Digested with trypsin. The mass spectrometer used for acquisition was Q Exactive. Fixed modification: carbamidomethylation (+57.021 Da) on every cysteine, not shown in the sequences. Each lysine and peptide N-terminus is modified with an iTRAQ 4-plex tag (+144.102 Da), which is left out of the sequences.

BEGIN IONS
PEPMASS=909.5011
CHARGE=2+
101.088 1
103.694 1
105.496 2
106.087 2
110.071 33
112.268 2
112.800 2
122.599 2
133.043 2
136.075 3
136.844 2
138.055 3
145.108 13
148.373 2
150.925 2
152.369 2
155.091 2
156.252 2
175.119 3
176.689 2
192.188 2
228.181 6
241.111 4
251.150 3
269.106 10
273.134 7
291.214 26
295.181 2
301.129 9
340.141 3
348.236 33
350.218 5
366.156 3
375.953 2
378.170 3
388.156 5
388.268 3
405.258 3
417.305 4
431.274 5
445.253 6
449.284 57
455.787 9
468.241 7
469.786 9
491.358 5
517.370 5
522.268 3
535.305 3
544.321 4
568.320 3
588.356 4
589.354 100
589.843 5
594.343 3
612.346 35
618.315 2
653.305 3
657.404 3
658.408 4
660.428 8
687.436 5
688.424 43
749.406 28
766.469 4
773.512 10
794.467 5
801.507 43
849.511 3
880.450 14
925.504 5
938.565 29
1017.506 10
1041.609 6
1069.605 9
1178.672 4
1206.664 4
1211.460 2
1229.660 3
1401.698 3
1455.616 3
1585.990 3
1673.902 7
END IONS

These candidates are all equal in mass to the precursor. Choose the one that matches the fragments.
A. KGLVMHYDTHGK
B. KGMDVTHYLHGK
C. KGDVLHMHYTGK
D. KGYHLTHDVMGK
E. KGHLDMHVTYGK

Selected: C, KGDVLHMHYTGK.

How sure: 0.99
Annotation: 110.071 [immonium H] | 136.075 [immonium Y] | 145.108 [intact tag] | 241.111 [HM-CO internal] | 251.150 [LH internal] | 269.106 [HM internal] | 273.134 [HY-CO internal] | 291.214 [y1] | 301.129 [HY internal] | 348.236 [y2] | 350.218 [VLH internal] | 417.305 [b1] | 431.274 [y3-H2O] | 449.284 [y3] | 469.786 [b6++] | 535.305 [b7++] | 589.354 [b3] | 612.346 [y4] | 660.428 [a4] | 688.424 [b4] | 749.406 [y5] | 773.512 [a5] | 801.507 [b5] | 880.450 [y6] | 938.565 [b6] | 1017.506 [y7] | 1041.609 [a7] | 1069.605 [b7] | 1178.672 [a8] | 1206.664 [b8] | 1229.660 [y9] | 1401.698 [y11]